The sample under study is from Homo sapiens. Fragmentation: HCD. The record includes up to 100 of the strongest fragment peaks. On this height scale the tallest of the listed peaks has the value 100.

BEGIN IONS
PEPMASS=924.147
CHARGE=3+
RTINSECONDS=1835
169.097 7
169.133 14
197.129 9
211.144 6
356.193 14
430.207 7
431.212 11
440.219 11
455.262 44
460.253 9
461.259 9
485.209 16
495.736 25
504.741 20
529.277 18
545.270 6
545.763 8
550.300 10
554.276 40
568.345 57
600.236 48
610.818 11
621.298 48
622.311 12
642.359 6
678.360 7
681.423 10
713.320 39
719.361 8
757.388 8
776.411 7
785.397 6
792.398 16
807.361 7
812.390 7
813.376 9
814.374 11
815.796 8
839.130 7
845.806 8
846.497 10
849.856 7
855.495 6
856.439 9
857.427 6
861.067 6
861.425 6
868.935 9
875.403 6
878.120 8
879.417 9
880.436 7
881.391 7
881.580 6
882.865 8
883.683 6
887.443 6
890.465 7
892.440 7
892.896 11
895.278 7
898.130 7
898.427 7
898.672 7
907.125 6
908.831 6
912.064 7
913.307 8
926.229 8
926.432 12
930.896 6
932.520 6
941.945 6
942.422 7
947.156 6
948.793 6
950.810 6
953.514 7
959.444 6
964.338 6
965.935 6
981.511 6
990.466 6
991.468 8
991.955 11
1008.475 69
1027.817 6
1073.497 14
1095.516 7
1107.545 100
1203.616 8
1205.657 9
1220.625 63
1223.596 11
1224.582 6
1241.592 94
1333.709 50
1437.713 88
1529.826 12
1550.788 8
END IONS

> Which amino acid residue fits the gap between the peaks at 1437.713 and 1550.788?
gap=113.075; residue=leucine or isoleucine (L/I); residue mass=113.084

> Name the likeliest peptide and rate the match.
{"HIADLAGNSEVILPVPAFNVIN(+0.98)GGSHAG": "99%"}

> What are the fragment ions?
m/z 169.097: int. PA
m/z 169.133: int. PV-CO
m/z 197.129: int. PV
m/z 211.144: int. LP
m/z 356.193: int. LAGN
m/z 430.207: int. PAFN
m/z 431.212: b9-H2O^2
m/z 440.219: b9^2
m/z 485.209: y6
m/z 495.736: b10-H2O^2
m/z 504.741: b10^2
m/z 529.277: int. PAFNV
m/z 545.270: b11-H2O^2
m/z 545.763: b11-NH3^2
m/z 550.300: b5
m/z 554.276: b11^2
m/z 600.236: y7
m/z 610.818: b12^2
m/z 621.298: y13^2
m/z 642.359: int. PAFNVI
m/z 678.360: b7
m/z 713.320: y8
m/z 719.361: y15^2
m/z 792.398: b8
m/z 812.390: y9
m/z 861.425: b9-H2O
m/z 926.432: y10
m/z 981.511: y20-NH3^2
m/z 990.466: b10-H2O
m/z 991.468: b10-H2O M+1
m/z 1008.475: b10
m/z 1073.497: y11
m/z 1107.545: b11
m/z 1220.625: b12
m/z 1241.592: y13
m/z 1333.709: b13
m/z 1437.713: y15
m/z 1529.826: b15
m/z 1550.788: y16

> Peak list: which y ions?
y6, y7, y8, y9, y10, y11, y13, y15 and y16.

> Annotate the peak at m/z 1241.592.
m/z 1241.592 is identified as y13, representing the last 13 residues (PAFNVINGGSHAG), charge 1+.

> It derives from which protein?
Alpha-enolase (ENO1, P06733), residues 133 to 160.